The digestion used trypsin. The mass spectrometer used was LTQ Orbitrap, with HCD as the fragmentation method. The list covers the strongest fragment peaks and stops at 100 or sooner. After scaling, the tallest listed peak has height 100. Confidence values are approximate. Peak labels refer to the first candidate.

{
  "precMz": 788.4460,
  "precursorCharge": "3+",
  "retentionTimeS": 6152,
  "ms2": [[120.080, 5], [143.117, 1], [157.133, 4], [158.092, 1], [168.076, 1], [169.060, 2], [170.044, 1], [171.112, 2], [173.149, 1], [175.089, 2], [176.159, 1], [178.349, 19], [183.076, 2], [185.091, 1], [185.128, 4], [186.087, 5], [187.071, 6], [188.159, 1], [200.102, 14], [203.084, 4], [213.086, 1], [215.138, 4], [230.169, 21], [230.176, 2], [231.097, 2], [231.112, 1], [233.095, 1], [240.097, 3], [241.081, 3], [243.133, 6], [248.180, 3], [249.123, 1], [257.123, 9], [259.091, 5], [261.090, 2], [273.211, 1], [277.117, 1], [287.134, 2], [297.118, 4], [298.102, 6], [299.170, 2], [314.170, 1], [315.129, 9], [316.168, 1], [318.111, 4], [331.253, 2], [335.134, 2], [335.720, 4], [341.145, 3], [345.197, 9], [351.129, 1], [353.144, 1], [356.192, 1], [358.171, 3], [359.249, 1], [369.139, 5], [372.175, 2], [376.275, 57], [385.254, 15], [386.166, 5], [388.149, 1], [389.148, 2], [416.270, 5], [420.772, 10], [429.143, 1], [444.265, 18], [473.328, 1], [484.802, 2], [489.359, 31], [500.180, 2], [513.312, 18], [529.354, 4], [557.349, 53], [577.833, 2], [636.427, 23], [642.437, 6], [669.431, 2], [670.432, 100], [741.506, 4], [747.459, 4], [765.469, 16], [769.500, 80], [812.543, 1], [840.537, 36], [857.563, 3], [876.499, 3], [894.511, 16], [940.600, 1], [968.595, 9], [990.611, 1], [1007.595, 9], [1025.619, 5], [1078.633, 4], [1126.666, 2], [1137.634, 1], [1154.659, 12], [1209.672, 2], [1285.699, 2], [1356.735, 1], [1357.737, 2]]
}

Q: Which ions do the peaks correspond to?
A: b4 = 670.432 | b5 = 769.500 | y1 = 376.275 | b3 = 557.349 | b6 = 840.537 | y2 = 489.359 | y3 = 636.427 | tag ion = 230.169 | b2 = 444.265 | y5 = 894.511 | y4 = 765.469 | internal-AQ = 200.102 | b9 = 1154.659 | b7 = 968.595 | internal-QGE = 315.129 | b1 = 345.197 | y6 = 1007.595 | internal-AQG = 257.123 | internal-LE = 243.133 | a4 = 642.437 | internal-GE = 187.071 | b8 = 1025.619 | a2 = 416.270 | internal-QG = 186.087 | Imm-F = 120.080 | internal-AQGE = 386.166 | internal-EE = 259.091 | internal-AL-CO = 157.133 | a5 = 741.506 | a3 = 529.354 | y7 = 1078.633 | internal-GEM = 318.111 | internal-QGE-H2O = 297.118 | internal-AL = 185.128 | y4-H2O = 747.459 | internal-MA = 203.084 | internal-LE-CO = 215.138 | y5-H2O = 876.499 | internal-EE-H2O = 241.081 | internal-VAQ = 299.170 | internal-LEE = 372.175 | internal-VA = 171.112 | internal-MA-CO = 175.089 | b10 = 1285.699 | a9 = 1126.666 | internal-EM = 261.090 | internal-GE-H2O = 169.060 | internal-EE-CO = 231.097 | b11 iso1 = 1357.737 | y8 = 1209.672 | internal-GEMA = 389.148 | b9-NH3 = 1137.634 | b11 = 1356.735 | internal-VA-CO = 143.117 | internal-MAL = 316.168 | internal-EM-CO = 233.095 | internal-ALE = 314.170 | y1-NH3 = 359.249 | internal-VAQG = 356.192 | a7 = 940.600 | internal-EF-CO = 249.123 | internal-QG-CO = 158.092 | a6 = 812.543 | internal-EF = 277.117

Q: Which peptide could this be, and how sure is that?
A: {"[+229.1629]-DVLLVAQGEMALEEFLK[+229.1629]": "99%"}

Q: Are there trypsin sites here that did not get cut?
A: No, none.

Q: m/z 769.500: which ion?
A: The peak at m/z 769.500 is b5: the first 5 residues (DVLLV), charge 1+.

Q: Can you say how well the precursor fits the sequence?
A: Calc. m/z 788.4481, error -2.6 ppm.